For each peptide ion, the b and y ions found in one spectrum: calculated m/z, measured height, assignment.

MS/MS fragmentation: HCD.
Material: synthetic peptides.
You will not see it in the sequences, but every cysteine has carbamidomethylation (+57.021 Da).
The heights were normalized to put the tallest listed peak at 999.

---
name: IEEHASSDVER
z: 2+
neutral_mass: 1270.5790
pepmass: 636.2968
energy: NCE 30
peakList:
- [175.119, 140, "y1"]
- [243.134, 230, "b2"]
- [403.230, 180, "y3"]
- [450.712, 919, "y8²⁺"]
- [509.235, 350, "b4"]
- [515.233, 679, "y9²⁺"]
- [579.755, 370, "y10²⁺"]
- [580.273, 420, "b5"]
- [605.289, 170, "y5"]
- [692.321, 799, "y6"]
- [763.358, 999, "y7"]
- [869.364, 90, "b8"]
- [900.417, 300, "y8"]
- [1029.460, 220, "y9"]
- [1097.475, 70, "b10"]

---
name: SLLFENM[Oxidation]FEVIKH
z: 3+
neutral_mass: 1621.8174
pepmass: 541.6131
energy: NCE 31
peakList:
- [156.077, 999, "y1"]
- [201.123, 370, "b2"]
- [284.172, 110, "y2"]
- [314.207, 50, "b3"]
- [397.256, 60, "y3"]
- [460.239, 20, "y7²⁺"]
- [496.324, 50, "y4"]
- [517.260, 150, "y8²⁺"]
- [581.782, 140, "y9²⁺"]
- [625.367, 50, "y5"]
- [655.316, 310, "y10²⁺"]
- [711.858, 290, "y11²⁺"]
- [772.435, 70, "y6"]
- [919.471, 20, "y7"]
- [1033.514, 60, "y8"]
- [1162.556, 50, "y9"]

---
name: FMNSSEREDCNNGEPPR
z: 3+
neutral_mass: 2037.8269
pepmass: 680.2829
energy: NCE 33
peakList:
- [175.119, 50, "y1"]
- [185.116, 20, "y3²⁺"]
- [272.172, 30, "y2"]
- [279.116, 110, "b2"]
- [369.224, 400, "y3"]
- [393.159, 30, "b3"]
- [498.267, 20, "y4"]
- [555.289, 130, "y5"]
- [669.331, 60, "y6"]
- [672.292, 50, "y11²⁺"]
- [736.813, 40, "y12²⁺"]
- [780.329, 130, "y13²⁺"]
- [783.374, 30, "y7"]
- [823.845, 260, "y14²⁺"]
- [880.866, 999, "y15²⁺"]
- [943.405, 70, "y8"]
- [946.387, 220, "y16²⁺"]
- [1058.432, 10, "y9"]
- [1096.436, 20, "b9"]
- [1187.475, 10, "y10"]

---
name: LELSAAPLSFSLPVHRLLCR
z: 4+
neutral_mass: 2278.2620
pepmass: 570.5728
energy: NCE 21
peakList:
- [243.134, 844, "b2"]
- [350.871, 34, "y8³⁺"]
- [356.218, 138, "b3"]
- [417.577, 17, "y10³⁺"]
- [443.250, 52, "b4"]
- [466.599, 155, "y11³⁺"]
- [495.610, 138, "y12³⁺"]
- [514.287, 69, "b5"]
- [525.803, 500, "y8²⁺"]
- [565.656, 999, "y14³⁺"]
- [582.345, 172, "y9²⁺"]
- [585.324, 327, "b6"]
- [589.335, 310, "y15³⁺"]
- [613.014, 103, "y16³⁺"]
- [625.861, 500, "y10²⁺"]
- [642.024, 293, "y17³⁺"]
- [679.719, 999, "y18³⁺"]
- [682.377, 103, "b7"]
- [699.395, 465, "y11²⁺"]
- [722.733, 34, "y19³⁺"]
- [742.911, 896, "y12²⁺"]
- [795.461, 69, "b8"]
- [799.453, 155, "y13²⁺"]
- [847.980, 896, "y14²⁺"]
- [882.493, 34, "b9"]
- [883.498, 138, "y15²⁺"]
- [919.017, 190, "y16²⁺"]
- [962.533, 86, "y17²⁺"]

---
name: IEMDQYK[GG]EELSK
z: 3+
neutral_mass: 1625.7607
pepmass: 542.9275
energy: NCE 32
peakList:
- [147.113, 290, "y1"]
- [234.145, 779, "y2"]
- [243.134, 799, "b2"]
- [347.229, 340, "y3"]
- [374.174, 30, "b3"]
- [424.230, 100, "y6²⁺"]
- [476.271, 400, "y4"]
- [489.201, 80, "b4"]
- [505.761, 150, "y7²⁺"]
- [569.791, 80, "y8²⁺"]
- [605.314, 999, "y5"]
- [617.260, 70, "b5"]
- [627.304, 280, "y9²⁺"]
- [692.824, 350, "y10²⁺"]
- [757.346, 170, "y11²⁺"]
- [780.323, 110, "b6"]
- [847.452, 699, "y6"]
- [1010.515, 609, "y7"]
- [1138.574, 120, "y8"]
- [1151.504, 30, "b8"]
- [1253.601, 230, "y9"]